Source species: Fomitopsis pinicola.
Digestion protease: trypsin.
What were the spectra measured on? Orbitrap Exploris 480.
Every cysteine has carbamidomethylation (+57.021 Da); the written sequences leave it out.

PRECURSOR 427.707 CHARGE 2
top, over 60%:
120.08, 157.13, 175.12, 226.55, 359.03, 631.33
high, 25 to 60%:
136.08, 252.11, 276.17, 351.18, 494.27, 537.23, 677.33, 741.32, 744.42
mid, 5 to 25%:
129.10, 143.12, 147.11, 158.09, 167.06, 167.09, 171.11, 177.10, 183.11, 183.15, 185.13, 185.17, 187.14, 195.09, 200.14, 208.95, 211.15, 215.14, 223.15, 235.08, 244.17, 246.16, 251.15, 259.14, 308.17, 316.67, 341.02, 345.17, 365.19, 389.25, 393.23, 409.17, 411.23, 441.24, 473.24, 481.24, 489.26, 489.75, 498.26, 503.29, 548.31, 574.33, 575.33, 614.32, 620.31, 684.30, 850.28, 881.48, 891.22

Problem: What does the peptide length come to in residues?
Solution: Peptide length = 8 residues.

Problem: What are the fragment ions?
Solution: 147.11 is y1, 409.17 is y3, 537.23 is y5, 684.30 is y6, 741.32 is y7, 171.11 is b2, 129.10 is y1-H2O, 473.24 is y5-CH4SO, 620.31 is y6-CH4SO, 677.33 is y7-CH4SO, 143.12 is a2, 120.08 is imm(F)

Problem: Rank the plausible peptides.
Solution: IGFGAM[+15.9949]DK
ID confidence: 99%
Another precursor seems to contribute: LGHPLGEANITR (3+, m/z 426.57): 175.12 is y1, 276.17 is y2, 308.17 is b3, 389.25 is y3, 503.29 is y4, 574.33 is y5, 575.33 is b6